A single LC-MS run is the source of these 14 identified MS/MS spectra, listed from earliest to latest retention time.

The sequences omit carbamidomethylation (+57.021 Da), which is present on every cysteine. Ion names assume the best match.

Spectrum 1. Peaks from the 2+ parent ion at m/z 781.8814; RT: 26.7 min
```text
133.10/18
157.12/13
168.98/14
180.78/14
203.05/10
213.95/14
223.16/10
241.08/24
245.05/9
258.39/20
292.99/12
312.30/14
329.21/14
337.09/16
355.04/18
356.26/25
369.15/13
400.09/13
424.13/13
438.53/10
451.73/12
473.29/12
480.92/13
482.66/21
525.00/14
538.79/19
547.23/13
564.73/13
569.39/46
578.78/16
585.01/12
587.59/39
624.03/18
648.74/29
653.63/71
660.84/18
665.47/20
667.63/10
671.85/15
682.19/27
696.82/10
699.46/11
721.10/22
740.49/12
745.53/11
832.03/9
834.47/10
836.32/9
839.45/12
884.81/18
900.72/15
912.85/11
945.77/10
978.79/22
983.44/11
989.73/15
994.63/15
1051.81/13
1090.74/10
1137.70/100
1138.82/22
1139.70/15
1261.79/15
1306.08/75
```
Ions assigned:
- y8, 912.85
- y11 +PAG, 1137.70
- y11 2+, 569.39
- y13 +PA, 1306.08
- y13 2+, 653.63
- b2 +EQ, 258.39
- b10, 978.79
- y6-NH3, 665.47
- y11 M+1, 1138.82
Interpretation: EQPAPAGETPNQPAR - 0.90
Modified residues: none; Mass error: -0.2 ppm; Precursor neutral mass: 1561.748 Da

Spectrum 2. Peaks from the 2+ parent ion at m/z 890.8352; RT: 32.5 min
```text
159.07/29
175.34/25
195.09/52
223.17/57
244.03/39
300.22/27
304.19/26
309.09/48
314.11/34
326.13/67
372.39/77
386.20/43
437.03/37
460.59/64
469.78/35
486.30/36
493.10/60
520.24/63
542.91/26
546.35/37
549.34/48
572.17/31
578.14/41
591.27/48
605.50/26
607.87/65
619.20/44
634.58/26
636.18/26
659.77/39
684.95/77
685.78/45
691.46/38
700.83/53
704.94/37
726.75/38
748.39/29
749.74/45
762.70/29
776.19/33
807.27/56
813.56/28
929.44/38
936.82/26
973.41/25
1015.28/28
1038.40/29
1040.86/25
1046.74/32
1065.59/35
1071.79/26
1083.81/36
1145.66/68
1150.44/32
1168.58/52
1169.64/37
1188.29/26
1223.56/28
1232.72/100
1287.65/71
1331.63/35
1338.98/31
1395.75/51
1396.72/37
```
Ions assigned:
- y1 +R, 175.34
- y2 +E, 304.19
- y4 +TD, 520.24
- y7 +M(ox)M(ox)D, 929.44
- y9 +SE, 1145.66
- y10 +S, 1232.72
- y11 +Y, 1395.75
- b4, 386.20
- b5 +Y, 549.34
- b6 +S, 636.18
- a2, 159.07
- y11 M+1, 1396.72
Interpretation: ADQAYSSEM(ox)M(ox)DTDER - 0.99
Modified residues: oxidation on M9 and oxidation on M10; Mass error: -0.3 ppm; Precursor neutral mass: 1779.656 Da

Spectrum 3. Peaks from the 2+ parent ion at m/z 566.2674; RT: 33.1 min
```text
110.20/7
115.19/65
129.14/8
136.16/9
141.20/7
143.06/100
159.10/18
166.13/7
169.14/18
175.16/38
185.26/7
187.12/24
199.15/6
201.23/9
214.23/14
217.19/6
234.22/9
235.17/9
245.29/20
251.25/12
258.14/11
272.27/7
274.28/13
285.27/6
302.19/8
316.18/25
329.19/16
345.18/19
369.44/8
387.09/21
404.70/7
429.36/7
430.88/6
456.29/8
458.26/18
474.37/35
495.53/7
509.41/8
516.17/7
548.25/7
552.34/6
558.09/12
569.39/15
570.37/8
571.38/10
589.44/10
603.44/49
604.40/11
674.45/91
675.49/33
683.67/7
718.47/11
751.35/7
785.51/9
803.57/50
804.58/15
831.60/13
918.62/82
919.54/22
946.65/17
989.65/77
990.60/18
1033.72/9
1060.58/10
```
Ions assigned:
- y1 +R, 175.16
- y2 +V, 274.28
- y3 +A, 345.18
- y4 +E, 474.37
- y5 +E, 603.44
- y5 2+, 302.19
- y6 +A, 674.45
- y7 +E, 803.57
- y8 +D, 918.62
- y9 +A, 989.65
- y9 2+, 495.53
- y10 +A, 1060.58
- b2 +AA, 143.06
- b3 +A, 214.23
- b4 +D, 329.19
- b5 +E, 458.26
- y4-H2O, 456.29
- y7-H2O, 785.51
- a2, 115.19
- y5 M+1, 604.40
- y6 M+1, 675.49
- y7 M+1, 804.58
- y8 M+1, 919.54
- y9 M+1, 990.60
Interpretation: AAADEAEEAVR - 0.99
Modified residues: none; Mass error: -0.1 ppm; Precursor neutral mass: 1130.520 Da

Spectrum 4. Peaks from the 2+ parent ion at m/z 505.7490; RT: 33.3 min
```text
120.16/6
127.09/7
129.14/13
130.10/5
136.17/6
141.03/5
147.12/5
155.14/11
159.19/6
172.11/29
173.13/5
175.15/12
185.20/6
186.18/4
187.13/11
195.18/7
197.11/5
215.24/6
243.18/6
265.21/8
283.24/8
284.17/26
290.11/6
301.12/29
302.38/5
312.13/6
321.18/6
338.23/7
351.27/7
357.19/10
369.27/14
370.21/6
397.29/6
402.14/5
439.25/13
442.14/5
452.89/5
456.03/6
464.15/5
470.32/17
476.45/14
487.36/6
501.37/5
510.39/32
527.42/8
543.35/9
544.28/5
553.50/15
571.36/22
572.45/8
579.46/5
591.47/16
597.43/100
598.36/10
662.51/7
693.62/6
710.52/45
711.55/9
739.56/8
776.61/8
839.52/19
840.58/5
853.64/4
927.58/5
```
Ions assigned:
- y1 +R, 175.15
- y2 +Y, 338.23
- y3 +T, 439.25
- y4 +A, 510.39
- y5 +S, 597.43
- y6 +L, 710.52
- y7 +E, 839.52
- b2 +GN, 172.11
- b3 +E, 301.12
- b5 +LS, 501.37
- y2-NH3, 321.18
- b2-NH3, 155.14
- b3-H2O, 283.24
- b3-NH3, 284.17
- b4-NH3, 397.29
- Y immonium, 136.17
- y5 M+1, 598.36
- y6 M+1, 711.55
- y7 M+1, 840.58
Interpretation: GNELSATYR - 0.99
Modified residues: none; Mass error: +0.6 ppm; Precursor neutral mass: 1009.483 Da

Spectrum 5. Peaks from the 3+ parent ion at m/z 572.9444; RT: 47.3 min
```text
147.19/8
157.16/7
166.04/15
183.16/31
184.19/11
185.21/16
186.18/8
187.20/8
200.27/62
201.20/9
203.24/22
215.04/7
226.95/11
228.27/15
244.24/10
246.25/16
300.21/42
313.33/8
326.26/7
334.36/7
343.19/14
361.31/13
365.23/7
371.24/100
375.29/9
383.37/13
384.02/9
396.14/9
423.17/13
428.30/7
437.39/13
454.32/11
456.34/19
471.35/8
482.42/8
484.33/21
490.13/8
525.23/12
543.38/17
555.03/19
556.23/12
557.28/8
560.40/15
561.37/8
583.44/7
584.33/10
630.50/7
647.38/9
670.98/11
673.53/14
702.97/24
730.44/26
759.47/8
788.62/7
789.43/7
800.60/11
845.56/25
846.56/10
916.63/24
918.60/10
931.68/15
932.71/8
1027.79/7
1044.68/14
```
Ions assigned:
- y1 +K, 147.19
- y2 +V, 246.25
- y3 +H, 383.37
- y4 +A, 454.32
- y5 +E, 583.44
- y6 +F, 730.44
- y7 +D, 845.56
- y8 +A, 916.63
- y9 +Q, 1044.68
- y13 2+, 702.97
- y14 2+ +L, 759.47
- b2 +AQ, 200.27
- b3 +L, 313.33
- b5 +TG, 471.35
- b7 +SD, 673.53
- b2-NH3, 183.16
- y7 M+1, 846.56
Interpretation: AQLTGSDQADFEAHVK - 0.99
Modified residues: none; Mass error: -0.1 ppm; Precursor neutral mass: 1715.811 Da

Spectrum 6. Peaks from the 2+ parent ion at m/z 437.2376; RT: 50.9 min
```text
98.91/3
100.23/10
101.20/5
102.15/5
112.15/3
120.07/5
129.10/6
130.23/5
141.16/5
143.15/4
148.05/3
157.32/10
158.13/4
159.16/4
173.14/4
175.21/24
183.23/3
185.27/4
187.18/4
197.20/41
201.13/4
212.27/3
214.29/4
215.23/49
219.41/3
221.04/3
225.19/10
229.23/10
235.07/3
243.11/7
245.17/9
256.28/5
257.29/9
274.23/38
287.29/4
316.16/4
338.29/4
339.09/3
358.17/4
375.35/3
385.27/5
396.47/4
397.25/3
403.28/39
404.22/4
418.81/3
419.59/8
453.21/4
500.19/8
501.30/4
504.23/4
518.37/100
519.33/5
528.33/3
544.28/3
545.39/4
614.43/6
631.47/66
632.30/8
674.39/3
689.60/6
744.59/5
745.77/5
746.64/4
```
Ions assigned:
- y1 +R, 175.21
- y2 +V, 274.23
- y3 +E, 403.28
- y4 +D, 518.37
- y5 +L, 631.47
- b2 +EL, 243.11
- y2-H2O, 256.28
- y2-NH3, 257.29
- y3-H2O, 385.27
- b2-H2O, 225.19
- b3-H2O, 338.29
- b4-H2O, 453.21
- a1, 102.15
- a2, 215.23
- y3 M+1, 404.22
- y4 M+1, 519.33
- y5 M+1, 632.30
Interpretation: ELLDEVR - 0.99
Modified residues: none; Mass error: +0.3 ppm; Precursor neutral mass: 872.461 Da

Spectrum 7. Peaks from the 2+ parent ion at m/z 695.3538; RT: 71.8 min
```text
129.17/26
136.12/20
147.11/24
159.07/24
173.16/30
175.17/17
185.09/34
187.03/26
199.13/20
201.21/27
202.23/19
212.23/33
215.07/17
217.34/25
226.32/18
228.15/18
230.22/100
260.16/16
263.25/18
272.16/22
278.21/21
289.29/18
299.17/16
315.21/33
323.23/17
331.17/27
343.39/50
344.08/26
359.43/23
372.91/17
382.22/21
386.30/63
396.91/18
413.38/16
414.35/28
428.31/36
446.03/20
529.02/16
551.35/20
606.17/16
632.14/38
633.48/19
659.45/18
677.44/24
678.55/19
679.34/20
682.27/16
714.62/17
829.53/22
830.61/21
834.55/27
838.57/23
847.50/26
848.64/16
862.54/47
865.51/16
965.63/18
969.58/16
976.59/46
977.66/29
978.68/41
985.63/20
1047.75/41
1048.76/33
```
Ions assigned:
- y1 +K, 147.11
- y3 +AA, 289.29
- y4 +P, 386.30
- y7 +LNT, 714.62
- y8 +D, 829.53
- y9 +F, 976.59
- y10 +A, 1047.75
- b2 +DN, 230.22
- b3 +L, 343.39
- b4 +A, 414.35
- y1-H2O, 129.17
- y2-NH3, 201.21
- b2-H2O, 212.23
- b6-NH3, 659.45
- a3, 315.21
- y9 M+1, 977.66
- y10 M+1, 1048.76
Interpretation: DNLAFDLNTPAAK - 0.99
Modified residues: none; Mass error: -0.4 ppm; Precursor neutral mass: 1388.693 Da

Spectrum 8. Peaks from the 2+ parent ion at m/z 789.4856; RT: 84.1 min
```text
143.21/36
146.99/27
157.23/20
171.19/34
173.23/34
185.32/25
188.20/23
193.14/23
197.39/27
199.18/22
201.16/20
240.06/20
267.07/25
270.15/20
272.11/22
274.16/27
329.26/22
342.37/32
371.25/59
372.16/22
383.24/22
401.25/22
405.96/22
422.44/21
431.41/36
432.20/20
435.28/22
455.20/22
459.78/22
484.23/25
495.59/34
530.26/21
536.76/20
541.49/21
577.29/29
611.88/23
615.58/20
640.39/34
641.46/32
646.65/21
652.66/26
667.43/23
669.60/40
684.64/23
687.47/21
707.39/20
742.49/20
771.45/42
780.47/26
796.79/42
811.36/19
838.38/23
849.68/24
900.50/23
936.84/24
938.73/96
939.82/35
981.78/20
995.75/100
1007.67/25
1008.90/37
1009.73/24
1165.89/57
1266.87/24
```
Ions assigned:
- y1 +K, 146.99
- y5, 431.41
- y8 +TPI, 742.49
- y10 +PV, 938.73
- y11 +G, 995.75
- y13 +GL, 1165.89
- y14 +T, 1266.87
- b2 +VV, 199.18
- b7, 640.39
- y2-NH3, 201.16
- a2, 171.19
- precursor-H2O 2+, 780.47
- y10 M+1, 939.82
Interpretation: VVITGLGPVTPIGVGAK - 0.99
Modified residues: none; Mass error: +0.9 ppm; Precursor neutral mass: 1576.957 Da

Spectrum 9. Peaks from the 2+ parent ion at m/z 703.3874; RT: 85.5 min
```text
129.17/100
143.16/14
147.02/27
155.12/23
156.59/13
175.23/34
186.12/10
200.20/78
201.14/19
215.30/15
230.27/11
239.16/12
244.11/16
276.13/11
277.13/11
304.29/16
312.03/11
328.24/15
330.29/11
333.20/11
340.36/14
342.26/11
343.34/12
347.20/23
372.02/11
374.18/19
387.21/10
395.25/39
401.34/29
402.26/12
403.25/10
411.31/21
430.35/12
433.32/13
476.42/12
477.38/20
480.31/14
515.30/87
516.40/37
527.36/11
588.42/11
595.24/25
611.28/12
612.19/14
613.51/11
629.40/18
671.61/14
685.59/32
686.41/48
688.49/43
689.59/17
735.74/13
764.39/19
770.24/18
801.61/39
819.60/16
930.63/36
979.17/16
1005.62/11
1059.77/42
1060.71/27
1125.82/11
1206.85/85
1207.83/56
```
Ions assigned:
- y1 +R, 175.23
- y3 +LL, 401.34
- y6 +TAD, 688.49
- y7 +L, 801.61
- y8 +E, 930.63
- y9 +E, 1059.77
- y10 +F, 1206.85
- b2 +AK, 200.20
- b3 +F, 347.20
- b4 +E, 476.42
- b7 +ELT, 819.60
- b9 +AD, 1005.62
- b3-NH3, 330.29
- b5-NH3, 588.42
- y6 M+1, 689.59
- y9 M+1, 1060.71
- y10 M+1, 1207.83
Interpretation: AKFEELTADLLR - 0.99
Modified residues: none; Mass error: -0.7 ppm; Precursor neutral mass: 1404.760 Da

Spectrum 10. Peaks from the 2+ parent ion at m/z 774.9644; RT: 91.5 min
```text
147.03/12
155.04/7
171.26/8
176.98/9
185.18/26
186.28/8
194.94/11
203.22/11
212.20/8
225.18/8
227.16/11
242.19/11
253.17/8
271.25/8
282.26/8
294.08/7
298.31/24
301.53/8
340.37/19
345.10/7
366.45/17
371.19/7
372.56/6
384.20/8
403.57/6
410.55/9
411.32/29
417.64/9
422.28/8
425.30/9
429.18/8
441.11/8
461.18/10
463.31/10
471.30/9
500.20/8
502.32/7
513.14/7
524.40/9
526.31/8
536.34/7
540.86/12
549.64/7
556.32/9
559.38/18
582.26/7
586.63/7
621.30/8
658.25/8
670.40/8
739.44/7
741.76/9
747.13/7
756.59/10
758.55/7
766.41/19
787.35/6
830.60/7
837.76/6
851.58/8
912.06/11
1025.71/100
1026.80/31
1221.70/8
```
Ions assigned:
- y5, 502.32
- y8 +GAQ, 758.55
- y11 +PGL, 1025.71
- y15 2+, 739.44
- b2 +AL, 185.18
- b3 +L, 298.31
- b4 +L, 411.32
- b5 +L, 524.40
- b9-H2O, 830.60
- y11 M+1, 1026.80
Interpretation: ALLLLPGLGAQGAQAR - 0.99
Modified residues: none; Mass error: -0.3 ppm; Precursor neutral mass: 1547.914 Da

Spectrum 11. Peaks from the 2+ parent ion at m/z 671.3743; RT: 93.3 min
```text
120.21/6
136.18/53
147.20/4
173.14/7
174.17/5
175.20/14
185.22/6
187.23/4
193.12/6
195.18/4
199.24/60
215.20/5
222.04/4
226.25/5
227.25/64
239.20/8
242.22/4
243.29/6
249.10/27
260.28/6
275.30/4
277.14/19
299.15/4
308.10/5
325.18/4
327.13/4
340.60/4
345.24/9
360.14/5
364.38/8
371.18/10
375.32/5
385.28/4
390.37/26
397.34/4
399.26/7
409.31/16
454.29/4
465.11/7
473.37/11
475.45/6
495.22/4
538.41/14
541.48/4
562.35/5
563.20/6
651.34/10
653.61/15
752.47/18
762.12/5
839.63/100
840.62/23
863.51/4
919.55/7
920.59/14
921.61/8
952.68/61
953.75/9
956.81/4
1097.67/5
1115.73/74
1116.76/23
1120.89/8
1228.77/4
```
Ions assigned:
- y1 +R, 175.20
- y3 +AY, 409.31
- y4 +E, 538.41
- y5 +L, 651.34
- y6 +T, 752.47
- y7 +S, 839.63
- y8 +L, 952.68
- y9 +Y, 1115.73
- y10 +L, 1228.77
- b2 +LL, 227.25
- b3 +Y, 390.37
- y9-H2O, 1097.67
- a2, 199.24
- a4, 475.45
- Y immonium, 136.18
- y7 M+1, 840.62
- y8 M+1, 953.75
- y9 M+1, 1116.76
Interpretation: LLYLSTLEAYR - 0.99
Modified residues: none; Mass error: +0.0 ppm; Precursor neutral mass: 1340.734 Da

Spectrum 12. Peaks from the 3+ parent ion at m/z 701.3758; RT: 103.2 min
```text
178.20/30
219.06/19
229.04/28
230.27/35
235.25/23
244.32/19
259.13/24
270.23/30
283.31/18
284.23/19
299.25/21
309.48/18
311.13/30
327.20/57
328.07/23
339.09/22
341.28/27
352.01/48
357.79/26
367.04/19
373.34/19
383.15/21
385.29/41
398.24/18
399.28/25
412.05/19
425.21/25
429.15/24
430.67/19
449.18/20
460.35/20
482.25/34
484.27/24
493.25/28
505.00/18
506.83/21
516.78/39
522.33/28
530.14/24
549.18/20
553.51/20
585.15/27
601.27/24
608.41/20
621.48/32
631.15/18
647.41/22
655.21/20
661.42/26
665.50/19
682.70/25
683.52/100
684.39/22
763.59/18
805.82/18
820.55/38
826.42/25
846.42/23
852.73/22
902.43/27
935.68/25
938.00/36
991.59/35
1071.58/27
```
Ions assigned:
- y4, 522.33
- y5 +V, 621.48
- y7 +AA, 763.59
- y8 +G, 820.55
- y9 +D, 935.68
- y10 2+ +P, 516.78
- b3 +AVI, 284.23
- b4 +T, 385.29
- b14-H2O 2+, 661.42
Interpretation: AVITGIEDTLGPDGAAVVFTR - 0.90
Modified residues: none; Mass error: +0.0 ppm; Precursor neutral mass: 2101.106 Da

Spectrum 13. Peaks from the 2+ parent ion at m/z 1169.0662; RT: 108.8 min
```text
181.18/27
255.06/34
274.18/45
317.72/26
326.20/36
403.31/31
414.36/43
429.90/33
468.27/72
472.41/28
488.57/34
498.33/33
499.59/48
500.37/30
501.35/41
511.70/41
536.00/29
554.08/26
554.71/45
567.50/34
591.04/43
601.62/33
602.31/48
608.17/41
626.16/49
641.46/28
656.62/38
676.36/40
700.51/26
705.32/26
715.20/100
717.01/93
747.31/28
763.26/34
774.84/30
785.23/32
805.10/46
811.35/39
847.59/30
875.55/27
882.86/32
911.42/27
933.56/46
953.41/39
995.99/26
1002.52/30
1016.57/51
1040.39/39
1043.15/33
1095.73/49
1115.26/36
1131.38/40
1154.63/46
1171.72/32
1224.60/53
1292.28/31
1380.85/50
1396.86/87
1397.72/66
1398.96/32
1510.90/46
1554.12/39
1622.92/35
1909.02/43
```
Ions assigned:
- y4, 472.41
- y11, 1224.60
- y13 +GD, 1396.86
- y15 +LL, 1622.92
- b6, 602.31
- b7 +L, 715.20
- y8-NH3, 875.55
- b8-NH3, 811.35
- y13 M+1, 1397.72
Interpretation: SGDQDVLLLGDFNAYGAEDPIK - 0.90
Modified residues: none; Mass error: +0.3 ppm; Precursor neutral mass: 2336.118 Da

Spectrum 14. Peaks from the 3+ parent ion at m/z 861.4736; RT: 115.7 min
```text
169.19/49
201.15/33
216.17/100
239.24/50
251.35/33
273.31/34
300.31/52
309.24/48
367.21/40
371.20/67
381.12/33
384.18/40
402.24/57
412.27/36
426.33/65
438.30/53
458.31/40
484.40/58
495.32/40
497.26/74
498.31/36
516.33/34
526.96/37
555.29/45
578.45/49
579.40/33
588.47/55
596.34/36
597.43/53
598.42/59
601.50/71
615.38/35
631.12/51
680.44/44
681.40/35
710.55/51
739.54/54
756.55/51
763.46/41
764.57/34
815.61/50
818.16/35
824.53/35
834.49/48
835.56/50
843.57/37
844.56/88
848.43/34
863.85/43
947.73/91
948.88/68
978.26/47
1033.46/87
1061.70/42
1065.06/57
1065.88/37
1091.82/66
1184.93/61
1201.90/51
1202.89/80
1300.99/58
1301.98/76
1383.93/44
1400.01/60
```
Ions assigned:
- y4, 426.33
- y5 +A, 497.26
- y6 +V, 596.34
- y11, 1201.90
- y12 +V, 1300.99
- y13 +V, 1400.01
- b2 +SQ, 216.17
- b3 +G, 273.31
- b4 +E, 402.24
- y6-H2O, 578.45
Interpretation: SQGEVQGGLVDIVVHNLQIVAPGPR - 0.99
Modified residues: none; Mass error: +0.5 ppm; Precursor neutral mass: 2581.399 Da

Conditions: Proteolysis: trypsin. MS2 fragmentation method: HCD. MS2 resolution: low (0.5 m/z tolerance).